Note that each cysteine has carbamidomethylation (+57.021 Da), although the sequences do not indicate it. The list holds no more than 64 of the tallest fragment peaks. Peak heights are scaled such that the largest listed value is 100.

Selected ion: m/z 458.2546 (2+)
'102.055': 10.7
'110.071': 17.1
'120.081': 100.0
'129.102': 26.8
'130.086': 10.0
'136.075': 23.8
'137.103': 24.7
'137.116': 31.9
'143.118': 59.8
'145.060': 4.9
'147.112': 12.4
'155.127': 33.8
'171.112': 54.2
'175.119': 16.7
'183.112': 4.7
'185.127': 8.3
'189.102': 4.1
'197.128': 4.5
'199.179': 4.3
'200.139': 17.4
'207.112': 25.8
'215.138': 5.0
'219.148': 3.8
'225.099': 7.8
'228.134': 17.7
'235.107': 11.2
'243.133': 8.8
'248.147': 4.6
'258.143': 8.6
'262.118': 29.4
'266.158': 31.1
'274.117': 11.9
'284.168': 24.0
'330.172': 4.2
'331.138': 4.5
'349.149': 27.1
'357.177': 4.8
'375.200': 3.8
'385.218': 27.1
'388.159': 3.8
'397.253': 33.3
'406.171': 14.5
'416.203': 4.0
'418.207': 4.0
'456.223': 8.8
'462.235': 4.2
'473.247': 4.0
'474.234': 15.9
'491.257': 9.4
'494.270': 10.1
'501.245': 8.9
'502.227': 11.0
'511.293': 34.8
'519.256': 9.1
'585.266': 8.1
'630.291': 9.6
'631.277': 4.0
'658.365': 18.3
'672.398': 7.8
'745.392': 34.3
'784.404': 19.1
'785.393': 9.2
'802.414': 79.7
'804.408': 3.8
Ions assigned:
m/z 155.127: y1 +K[+8.0142]
m/z 284.168: y2 +E
m/z 397.253: y3 +L
m/z 511.293: y4 +N
m/z 658.365: y5 +F
m/z 745.392: y6 +S
m/z 802.414: y7 +G
m/z 171.112: b2 +LG
m/z 258.143: b3 +S
m/z 519.256: b5 +FN
m/z 137.116: y1-18
m/z 266.158: y2-18
m/z 494.270: y4-17
m/z 784.404: y7-18
m/z 785.393: y7-17
m/z 501.245: b5-18
m/z 502.227: b5-17
m/z 143.118: a2
m/z 491.257: a5
m/z 145.060: int GS
m/z 200.139: int NL-28
m/z 207.112: int SF-28
m/z 215.138: int LE-28
m/z 228.134: int NL
m/z 235.107: int SF
m/z 243.133: int LE
m/z 262.118: int FN
m/z 331.138: int SFN-18
m/z 349.149: int SFN
m/z 357.177: int NLE
m/z 375.200: int FNL
m/z 406.171: int GSFN
m/z 462.235: int SFNL
m/z 102.055: E immonium
m/z 120.081: F immonium
Top hit: LGSFNLEK[+8.0142] (99%)
Formula: C35[13C]6H66N8[15N]2O13
Calculated monoisotopic mass: 914.4953 Da
Error: -0.7 ppm
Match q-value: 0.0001
Protein match: DNA repair protein XRCC4 (XRCC4, Q13426)
Species: Homo sapiens
Order not fixed by the main ion series: none

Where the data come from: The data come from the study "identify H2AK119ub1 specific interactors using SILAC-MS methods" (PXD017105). The sample under study is from Homo sapiens. Sample details: strain: HEK293T; material: nuclear extract pull-down; extract: mononucleosome pull-down, in-gel digest; bait: H2AK119ub1 mononucleosome and unmodified H2A mononucleosome mixed. The proteins were cleaved with trypsin. MS2 spectra: HCD, acquired on Q Exactive.